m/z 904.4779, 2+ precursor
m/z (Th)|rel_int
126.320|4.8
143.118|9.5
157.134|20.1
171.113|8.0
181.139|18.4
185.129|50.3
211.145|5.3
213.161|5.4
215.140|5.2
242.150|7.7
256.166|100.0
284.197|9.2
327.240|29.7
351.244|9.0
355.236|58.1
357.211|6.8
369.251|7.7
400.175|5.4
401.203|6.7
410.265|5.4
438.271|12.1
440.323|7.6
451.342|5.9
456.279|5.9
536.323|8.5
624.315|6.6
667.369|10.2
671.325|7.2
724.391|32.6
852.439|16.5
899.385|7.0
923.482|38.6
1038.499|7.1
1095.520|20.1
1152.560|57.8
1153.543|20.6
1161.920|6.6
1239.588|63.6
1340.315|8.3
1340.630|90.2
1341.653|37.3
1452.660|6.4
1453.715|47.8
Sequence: AIAVLTSGGDAQGMNAAVR[+6.0201]
ID confidence: high
Explained intensity: 81% | Bond coverage: 15 of 18 | Protein: ATP-dependent 6-phosphofructokinase, muscle type (PFKM, P08237) | Residues: 17-35 | Protein's organism: Homo sapiens | Observed mass: 1806.941 Da | Order taken from the database: A1-I2, N15-A16, A17-V18
Labelled peaks: y1+ at 181.139 | y3+ at 351.244 | y5+ at 536.323 | y6+ at 667.369 | y7+ at 724.391 | y8+ at 852.439 | y9+ at 923.482 | y10+ at 1038.499 | y11+ at 1095.520 | y12+ at 1152.560 | y13+ at 1239.588 | y14+ at 1340.630 | y15+ at 1453.715 | b2+ at 185.129 | b3+ at 256.166 | b4+ at 355.236 | a2+ at 157.134 | a4+ at 327.240 | int AV-CO at 143.118 | int AV at 171.113 | int VL at 213.161 | int LT at 215.140 | int AAV at 242.150 | int IAV at 284.197

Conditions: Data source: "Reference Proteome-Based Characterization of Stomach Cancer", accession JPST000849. Material from Homo sapiens was analysed. Sample details: strain: SNU-16; material: cells; health: stomach cancer; fraction: fraction 6. The proteins were cleaved with trypsin. The peptide ions were fragmented by HCD; the mass spectrometer was Q Exactive.